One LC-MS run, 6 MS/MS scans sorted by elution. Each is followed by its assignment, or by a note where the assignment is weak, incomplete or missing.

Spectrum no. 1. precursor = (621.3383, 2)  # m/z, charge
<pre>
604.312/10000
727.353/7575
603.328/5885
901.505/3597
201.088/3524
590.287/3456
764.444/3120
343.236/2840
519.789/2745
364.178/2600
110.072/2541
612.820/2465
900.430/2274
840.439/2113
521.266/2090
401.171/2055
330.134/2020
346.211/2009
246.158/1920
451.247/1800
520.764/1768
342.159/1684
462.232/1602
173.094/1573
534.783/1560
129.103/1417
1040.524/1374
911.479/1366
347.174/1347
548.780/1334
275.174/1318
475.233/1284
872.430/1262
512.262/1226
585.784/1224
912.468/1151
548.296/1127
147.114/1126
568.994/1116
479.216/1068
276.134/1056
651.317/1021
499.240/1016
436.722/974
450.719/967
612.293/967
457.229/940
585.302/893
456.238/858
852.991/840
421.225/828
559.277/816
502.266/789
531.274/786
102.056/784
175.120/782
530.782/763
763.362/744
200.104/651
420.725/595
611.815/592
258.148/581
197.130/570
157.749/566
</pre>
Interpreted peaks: nothing assigned
Best candidate: no peptide assigned

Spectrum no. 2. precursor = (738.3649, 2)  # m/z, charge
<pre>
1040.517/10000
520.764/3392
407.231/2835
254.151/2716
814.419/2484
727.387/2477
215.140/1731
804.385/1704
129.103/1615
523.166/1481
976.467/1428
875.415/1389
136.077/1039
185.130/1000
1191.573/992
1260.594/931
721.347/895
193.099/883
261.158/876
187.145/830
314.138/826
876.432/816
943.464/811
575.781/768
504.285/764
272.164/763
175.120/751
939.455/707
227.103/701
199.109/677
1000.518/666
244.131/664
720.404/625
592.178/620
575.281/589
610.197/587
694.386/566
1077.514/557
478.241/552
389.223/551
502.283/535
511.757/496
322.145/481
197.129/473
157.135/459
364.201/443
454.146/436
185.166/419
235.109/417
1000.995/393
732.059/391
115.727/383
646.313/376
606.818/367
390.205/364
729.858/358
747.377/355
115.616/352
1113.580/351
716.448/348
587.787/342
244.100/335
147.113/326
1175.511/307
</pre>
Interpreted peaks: nothing assigned
Best candidate: none found

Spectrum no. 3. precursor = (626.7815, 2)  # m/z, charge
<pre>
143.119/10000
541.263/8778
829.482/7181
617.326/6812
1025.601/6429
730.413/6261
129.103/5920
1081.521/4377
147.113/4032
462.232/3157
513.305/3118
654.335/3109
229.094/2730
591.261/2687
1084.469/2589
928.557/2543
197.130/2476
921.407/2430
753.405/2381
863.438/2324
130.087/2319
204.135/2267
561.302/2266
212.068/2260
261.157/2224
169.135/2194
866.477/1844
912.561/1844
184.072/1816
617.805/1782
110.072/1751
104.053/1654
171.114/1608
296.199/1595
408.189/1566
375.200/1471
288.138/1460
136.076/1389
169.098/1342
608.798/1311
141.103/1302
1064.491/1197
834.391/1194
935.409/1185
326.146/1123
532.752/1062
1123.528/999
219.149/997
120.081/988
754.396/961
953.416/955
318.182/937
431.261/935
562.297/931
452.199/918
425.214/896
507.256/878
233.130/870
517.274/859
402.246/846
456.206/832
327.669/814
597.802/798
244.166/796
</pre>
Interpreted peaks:
| m/z | ion |
|---|---|
| 129.103 | y1-18 |
| 130.087 | y1-17 |
| 136.076 | imm Y |
| 141.103 | a2 |
| 147.113 | y1 |
| 169.098 | b2 |
| 452.199 | y7-18^2 |
| 591.261 | y9^2 |
| 921.407 | y7 |
| 1084.469 | y8 |
Best candidate: APYSENWEEK (0.70); alternatively something unlisted (0.30)

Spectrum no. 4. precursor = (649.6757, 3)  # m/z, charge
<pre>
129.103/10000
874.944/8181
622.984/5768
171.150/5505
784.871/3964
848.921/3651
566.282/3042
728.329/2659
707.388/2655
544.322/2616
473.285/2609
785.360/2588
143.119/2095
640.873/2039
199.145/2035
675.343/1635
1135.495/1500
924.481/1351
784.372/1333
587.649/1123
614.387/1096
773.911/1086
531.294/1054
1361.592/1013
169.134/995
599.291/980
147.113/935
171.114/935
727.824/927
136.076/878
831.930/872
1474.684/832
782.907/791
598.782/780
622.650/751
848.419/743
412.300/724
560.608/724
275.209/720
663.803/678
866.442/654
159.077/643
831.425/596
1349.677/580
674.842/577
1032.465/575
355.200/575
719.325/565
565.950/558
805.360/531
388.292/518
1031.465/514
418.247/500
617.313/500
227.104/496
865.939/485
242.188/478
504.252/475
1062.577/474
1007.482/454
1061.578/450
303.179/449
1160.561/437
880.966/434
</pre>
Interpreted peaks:
| m/z | ion |
|---|---|
| 129.103 | y1-18 |
| 147.113 | y1 |
| 171.150 | a2 |
| 199.145 | b2 |
| 275.209 | y2 |
| 388.292 | y3 |
| 614.387 | y5 |
| 773.911 | y12^2 |
| 831.425 | y13^2 |
| 831.930 | y13^2 iso1 |
| 865.939 | y14-18^2 |
| 866.442 | y14-18^2 iso1 |
| 874.944 | y14^2 |
| 924.481 | y15^2 |
Best candidate: VVSDEEFERLEPELKK (0.98)

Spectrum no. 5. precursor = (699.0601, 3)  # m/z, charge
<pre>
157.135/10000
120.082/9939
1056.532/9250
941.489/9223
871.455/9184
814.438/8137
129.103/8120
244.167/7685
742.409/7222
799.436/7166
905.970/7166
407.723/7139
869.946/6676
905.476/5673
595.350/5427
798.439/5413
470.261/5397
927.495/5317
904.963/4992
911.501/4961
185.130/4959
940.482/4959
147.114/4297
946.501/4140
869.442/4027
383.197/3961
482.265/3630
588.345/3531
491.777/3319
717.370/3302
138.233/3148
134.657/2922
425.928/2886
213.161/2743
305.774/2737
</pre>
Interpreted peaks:
| m/z | ion |
|---|---|
| 120.082 | imm F |
| 129.103 | y1-18 |
| 147.114 | y1 |
| 157.135 | a2 |
| 185.130 | b2 |
| 383.197 | internal PGLD |
| 407.723 | y8^2 |
| 482.265 | internal PGLDV |
| 588.345 | y6 |
| 595.350 | internal PGLDVL |
| 717.370 | y7 |
| 814.438 | y8 |
| 871.455 | y9 |
| 1056.532 | y12 |
Best candidate: LAPGLDVLFIGGAGPEGELAAK (0.90)

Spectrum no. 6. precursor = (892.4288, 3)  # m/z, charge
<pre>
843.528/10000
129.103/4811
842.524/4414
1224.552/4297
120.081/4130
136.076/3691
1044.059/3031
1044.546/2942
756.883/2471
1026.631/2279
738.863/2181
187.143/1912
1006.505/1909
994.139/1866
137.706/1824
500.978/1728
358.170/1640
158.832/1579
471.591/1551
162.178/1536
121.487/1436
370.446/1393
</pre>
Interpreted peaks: nothing assigned
Best candidate: no reliable match

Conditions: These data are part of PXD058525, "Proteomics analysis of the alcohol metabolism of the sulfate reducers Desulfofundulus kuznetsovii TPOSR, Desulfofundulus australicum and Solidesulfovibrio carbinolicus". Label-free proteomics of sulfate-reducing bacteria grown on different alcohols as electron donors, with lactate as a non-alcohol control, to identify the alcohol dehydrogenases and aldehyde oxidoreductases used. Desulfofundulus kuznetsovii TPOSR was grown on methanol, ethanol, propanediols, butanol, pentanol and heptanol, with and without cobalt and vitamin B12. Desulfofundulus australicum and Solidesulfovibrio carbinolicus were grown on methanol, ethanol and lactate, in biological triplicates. Mid-exponential cells pelleted, sonicated, reduced (DTT), urea-denatured, acrylamide-alkylated, protein aggregation capture on magnetic beads, on-bead trypsin digestion, C8 cleanup; label-free nLC-MS/MS on Orbitrap Exploris 480. Sample conditions: material: cells; genotype: wild type; treatment: electron donor: methanol; dose: 20 mM; medium: sulfate basal medium with cobalt and vitamin B12; time: mid-exponential phase. The digest was prepared with trypsin. Fragmentation by HCD; spectra measured on Orbitrap Exploris 480.